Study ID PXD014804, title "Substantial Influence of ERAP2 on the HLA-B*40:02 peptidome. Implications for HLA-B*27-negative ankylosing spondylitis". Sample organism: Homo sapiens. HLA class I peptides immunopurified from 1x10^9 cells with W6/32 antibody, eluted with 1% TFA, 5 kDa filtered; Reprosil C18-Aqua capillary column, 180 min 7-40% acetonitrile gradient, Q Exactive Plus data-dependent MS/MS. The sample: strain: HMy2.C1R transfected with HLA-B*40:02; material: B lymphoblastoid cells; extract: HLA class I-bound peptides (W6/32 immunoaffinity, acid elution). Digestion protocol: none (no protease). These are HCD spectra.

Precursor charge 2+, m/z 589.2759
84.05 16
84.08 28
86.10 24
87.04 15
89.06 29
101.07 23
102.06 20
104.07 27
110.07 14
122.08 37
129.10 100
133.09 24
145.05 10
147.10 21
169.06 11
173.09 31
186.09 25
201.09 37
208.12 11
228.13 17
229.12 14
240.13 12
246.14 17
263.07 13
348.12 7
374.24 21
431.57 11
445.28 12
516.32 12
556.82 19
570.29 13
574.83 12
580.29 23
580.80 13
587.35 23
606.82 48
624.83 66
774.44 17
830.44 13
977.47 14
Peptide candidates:
  AEM[+15.9949]DGAAAAKQV: probable
Chemical formula: C47H80N14O19S; Error: -6.1 ppm; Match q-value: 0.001; Source protein: Outer dense fiber protein 2 (ODF2, Q5BJF6); Position in protein: 214-225; Taxon: Homo sapiens; Precursor neutral mass: 1176.537 Da; Residues whose order the peaks leave open: A1-E2, D4-A6, Q11-V12
Ions assigned: 246.14 y2; 374.24 y3; 445.28 y4; 516.32 y5; 587.35 y6; 830.44 y9; 977.47 y10; 201.09 b2; 348.12 b3; 228.13 y2-H2O; 229.12 y2-NH3; 173.09 a2; 84.05 imm E-H2O; 84.08 imm K-NH3; 101.07 imm Q; 102.06 imm E